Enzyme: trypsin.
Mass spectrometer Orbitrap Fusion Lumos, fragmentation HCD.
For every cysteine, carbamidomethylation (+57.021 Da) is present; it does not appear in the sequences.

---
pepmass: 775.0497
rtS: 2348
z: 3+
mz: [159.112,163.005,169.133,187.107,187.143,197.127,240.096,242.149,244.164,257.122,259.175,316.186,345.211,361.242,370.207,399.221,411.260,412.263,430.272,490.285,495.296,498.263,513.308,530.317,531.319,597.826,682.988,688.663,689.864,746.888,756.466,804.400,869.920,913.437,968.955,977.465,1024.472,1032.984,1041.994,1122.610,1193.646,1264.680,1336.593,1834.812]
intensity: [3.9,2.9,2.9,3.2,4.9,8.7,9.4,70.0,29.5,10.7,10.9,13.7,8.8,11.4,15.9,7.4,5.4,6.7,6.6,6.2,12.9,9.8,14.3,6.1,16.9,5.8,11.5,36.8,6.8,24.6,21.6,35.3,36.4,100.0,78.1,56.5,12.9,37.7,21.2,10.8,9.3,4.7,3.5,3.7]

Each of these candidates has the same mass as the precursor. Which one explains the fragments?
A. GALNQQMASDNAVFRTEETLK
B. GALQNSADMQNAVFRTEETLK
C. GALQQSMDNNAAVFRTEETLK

(C)

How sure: 99%
Annotation:
* 361.24 = y3+
* 490.29 = y4+
* 1122.61 = y9+
* 1193.65 = y10+
* 1264.68 = y11+
* 689.86 = y12++
* 746.89 = y13++
* 804.40 = y14++
* 869.92 = y15++
* 913.44 = y16++
* 977.47 = y17++
* 242.15 = b3+
* 370.21 = b4+
* 498.26 = b5+
* 968.96 = y17-NH3++
* 1032.98 = y18-NH3++
* 257.12 = internal QQ